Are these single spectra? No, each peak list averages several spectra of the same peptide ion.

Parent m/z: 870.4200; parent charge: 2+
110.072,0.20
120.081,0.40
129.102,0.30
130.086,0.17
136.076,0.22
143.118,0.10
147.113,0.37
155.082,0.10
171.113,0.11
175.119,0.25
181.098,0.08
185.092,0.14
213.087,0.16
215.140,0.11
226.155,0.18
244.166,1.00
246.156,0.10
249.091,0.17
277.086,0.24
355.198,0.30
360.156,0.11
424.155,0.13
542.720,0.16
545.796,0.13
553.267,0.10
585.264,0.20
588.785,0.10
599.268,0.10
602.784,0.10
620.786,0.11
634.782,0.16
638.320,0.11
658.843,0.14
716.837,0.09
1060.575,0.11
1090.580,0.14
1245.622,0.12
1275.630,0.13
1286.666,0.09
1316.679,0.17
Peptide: M(+15.99)EFPEPVISIAVEPK with a potassium ion in place of a proton (+37.956 Da); the site is not settled, probability 90%
From protein: Elongation factor G (fusA, P0A6M8)
Fragment ions: 147.11 (y1), 244.17 (y2), 1090.58 (y10), 545.80 (y10(2+)), 1316.68 (y12), 658.84 (y12(2+)), 277.09 (b2), 424.16 (b3), 129.10 (y1-18), 130.09 (y1-17), 226.16 (y2-18), 213.09 (b2-64), 360.16 (b3-64), 249.09 (a2), 143.12 (int. AV-28), 171.11 (int. AV), 120.08 (Imm-F)

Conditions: The biological material was derived from Escherichia coli. MS2 fragmentation method: HCD.